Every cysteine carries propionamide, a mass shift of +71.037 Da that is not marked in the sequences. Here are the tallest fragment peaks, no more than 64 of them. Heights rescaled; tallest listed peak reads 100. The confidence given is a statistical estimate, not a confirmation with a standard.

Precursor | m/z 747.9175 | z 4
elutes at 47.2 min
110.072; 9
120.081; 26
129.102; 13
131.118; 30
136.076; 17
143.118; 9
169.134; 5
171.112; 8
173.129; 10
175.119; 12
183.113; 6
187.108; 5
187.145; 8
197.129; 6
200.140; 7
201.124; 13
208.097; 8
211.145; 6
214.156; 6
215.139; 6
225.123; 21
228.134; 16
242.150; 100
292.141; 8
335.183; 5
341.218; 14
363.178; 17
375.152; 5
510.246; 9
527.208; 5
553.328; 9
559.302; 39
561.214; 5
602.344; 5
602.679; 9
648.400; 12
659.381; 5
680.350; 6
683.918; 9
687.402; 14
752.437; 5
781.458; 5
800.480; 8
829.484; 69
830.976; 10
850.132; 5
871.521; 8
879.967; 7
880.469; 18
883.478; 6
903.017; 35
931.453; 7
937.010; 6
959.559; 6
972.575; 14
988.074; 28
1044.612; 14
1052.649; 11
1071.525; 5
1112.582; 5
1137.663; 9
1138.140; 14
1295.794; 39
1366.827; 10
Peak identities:
175.12  y1
559.30  y5
687.40  y6
800.48  y7
871.52  y8
972.58  y9
1295.79  y12
648.40  y12^2+
1366.83  y13
683.92  y13^2+
752.44  y14^2+
829.48  y16^2+
553.33  y16^3+
903.02  y17^2+
602.34  y17^3+
959.56  y18^2+
988.07  y19^2+
1044.61  y20^2+
1137.66  y22^2+
883.48  y26^3+
242.15  b2
341.22  b3
1071.53  b11
225.12  b2-NH3
214.16  a2
143.12  int LG-CO
171.11  int LG
173.13  int VT-CO
183.11  int VT-H2O
187.15  int LT-CO
197.13  int LT-H2O
200.14  int QV-CO
201.12  int VT
211.15  int PL
215.14  int LT
228.13  int QV
292.14  int PGH
363.18  int PGHA
375.15  int TGSE
110.07  H immonium
120.08  F immonium
602.68  y17^3+ isotope
Peptide: IQVTGSEGELGIFPGHAPLLTAIKPGMVR, probability 99%
Formula: C135H222N36O38S
Theoretical neutral mass: 2987.6266 Da
Error: +4.8 ppm
Explained intensity: 77%
Bond coverage: 17 of 28
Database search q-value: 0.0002
Order not shown by the fragments: I1-Q2, T4-E7, G8-E9, P14-G15, P18-L20, P25-V28

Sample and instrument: Protease for the digest: trypsin. These spectra were measured on Q Exactive.